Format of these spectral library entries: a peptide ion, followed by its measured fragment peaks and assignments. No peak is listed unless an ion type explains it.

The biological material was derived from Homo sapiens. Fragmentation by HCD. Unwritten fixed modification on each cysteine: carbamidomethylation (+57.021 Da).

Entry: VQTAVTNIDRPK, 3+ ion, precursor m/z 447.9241
101.072	262	immonium Q
129.103	511	y1-H2O
143.118	255	int(AV-CO)
145.097	450	int(TA-CO)
147.113	233	y1
171.113	163	int(AV)
173.092	836	int(TA)
173.129	153	int(VT-CO)
200.140	162	a2
201.124	205	int(VT)
211.108	455	b2-NH3
216.098	176	int(TN)
228.135	674	b2
230.114	141	int(QT)
244.166	221	y2
371.713	135	y6^2+
382.207	131	b4-H2O
400.219	141	b4
400.268	366	y3
422.239	407	y7^2+
471.773	449	y8^2+
507.294	234	y9^2+
515.298	612	y4
549.301	126	y10-NH3^2+
557.816	731	y10^2+
612.838	297	y11-H2O^2+
613.334	511	y11-NH3^2+
628.382	428	y5
742.422	582	y6
826.443	197	y7-NH3
843.470	999	y7
942.542	254	y8
Probability correct: 0.99

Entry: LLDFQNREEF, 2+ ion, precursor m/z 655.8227
120.081	109	immonium F
166.086	78	y1
199.180	949	a2
227.174	280	b2
277.116	67	y2-H2O
342.201	296	b3
694.313	135	y5
804.361	74	y6-H2O
822.369	289	y6
969.443	420	y7
1016.507	96	b8
1084.465	999	y8
Probability correct: 0.99